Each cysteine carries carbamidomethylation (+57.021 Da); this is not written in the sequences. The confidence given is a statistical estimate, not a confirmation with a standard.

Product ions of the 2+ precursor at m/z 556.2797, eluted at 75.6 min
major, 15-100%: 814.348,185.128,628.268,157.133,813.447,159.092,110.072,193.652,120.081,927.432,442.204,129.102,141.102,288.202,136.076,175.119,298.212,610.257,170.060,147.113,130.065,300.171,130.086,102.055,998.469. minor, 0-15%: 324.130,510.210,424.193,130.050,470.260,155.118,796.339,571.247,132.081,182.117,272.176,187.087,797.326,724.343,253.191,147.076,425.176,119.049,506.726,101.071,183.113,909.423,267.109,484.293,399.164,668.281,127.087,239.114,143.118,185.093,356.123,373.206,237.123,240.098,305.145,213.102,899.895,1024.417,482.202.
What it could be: {"LALWGEHTGQ": "99%"}
Mods: none | Chemical formula: C50H74N14O15 | Calculated monoisotopic mass: 1110.5458 Da | Precursor mass error: -0.9 ppm | Matched intensity: 61% | Bonds covered: 8 of 9 | From protein: Apolipoprotein B-100 (APOB, P04114) | Residues: 1917-1926 | Species: Homo sapiens | Neutral mass: 1110.545 Da | Order taken from the database: T8-G9
Peak annotations: Imm-Q = 101.071, Imm-E = 102.055, Imm-H = 110.072, y1-NH3 = 130.050, y1 = 147.076, a2 = 157.133, Imm-W = 159.092, b2 = 185.128, internal HT = 239.114, internal EH = 267.109, internal LW-CO = 272.176, b3 = 298.212, internal LW = 300.171, y3 = 305.145, internal GEH = 324.130, y7-NH3++ = 399.164, y4-H2O = 424.193, y4-NH3 = 425.176, y4 = 442.204, b4 = 484.293, internal WGEH = 510.210, y5 = 571.247, y6-H2O = 610.257, y6 = 628.268, y7-H2O = 796.339, y7-NH3 = 797.326, y7 = 814.348, y8-H2O = 909.423, y8 = 927.432, y9 = 998.469

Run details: The sample analysed here came from Homo sapiens. Sample details: extract: depleted plasma, basic reversed-phase peptide fraction; fraction: 3. Fragmentation by HCD.